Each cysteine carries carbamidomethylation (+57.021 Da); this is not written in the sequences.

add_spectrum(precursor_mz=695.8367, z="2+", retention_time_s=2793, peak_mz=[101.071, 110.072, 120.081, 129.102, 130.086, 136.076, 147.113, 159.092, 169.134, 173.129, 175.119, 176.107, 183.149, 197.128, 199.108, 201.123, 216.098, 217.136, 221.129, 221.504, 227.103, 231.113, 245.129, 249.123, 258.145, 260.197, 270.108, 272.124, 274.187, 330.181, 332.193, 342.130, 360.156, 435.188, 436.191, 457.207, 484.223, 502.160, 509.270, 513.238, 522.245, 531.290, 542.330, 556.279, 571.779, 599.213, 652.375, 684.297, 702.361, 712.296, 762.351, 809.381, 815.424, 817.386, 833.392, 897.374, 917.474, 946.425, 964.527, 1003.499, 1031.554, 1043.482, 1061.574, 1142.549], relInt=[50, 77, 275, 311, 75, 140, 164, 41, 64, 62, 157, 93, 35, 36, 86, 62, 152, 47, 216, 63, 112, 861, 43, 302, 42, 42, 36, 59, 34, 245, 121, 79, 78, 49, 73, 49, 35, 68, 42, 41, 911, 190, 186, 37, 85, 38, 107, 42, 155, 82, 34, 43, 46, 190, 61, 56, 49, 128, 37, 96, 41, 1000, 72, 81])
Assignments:
147.11: y1
332.19: y3
542.33: y5
702.36: y6
817.39: y7
946.43: y8
1043.48: y9
522.25: y9(2+)
1142.55: y10
571.78: y10(2+)
249.12: b2
129.10: y1-H2O
130.09: y1-NH3
258.15: y2-NH3
513.24: y9-H2O(2+)
231.11: b2-H2O
330.18: b3-H2O
556.28: b5-H2O
221.13: a2
169.13: int(VP-CO)
173.13: int(TV-CO)
197.13: int(VP)
199.11: int(PE-CO)
201.12: int(TV)
227.10: int(PE)
342.13: int(PED)
502.16: int(PEDC)
599.21: int(PEDCP)
712.30: int(PEDCPI)
101.07: immonium Q
120.08: immonium F
Top candidate: FTVPEDCPIGQK, 0.99
Chemical formula: C61H95N15O20S
Calculated mass: 1389.6599 Da
Explained intensity: 74%
Protein: AMP deaminase 3 (AMPD3, Q01432)
Position in protein: 41-52
Protein's organism: Homo sapiens
Stretches of unproven order: F1-T2, P8-I9, G10-Q11

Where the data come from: The sample under study is from Homo sapiens. Sample details: material: bladder tissue; method: LC-MS/MS, Q Exactive HF. The experiment used HCD for fragmentation.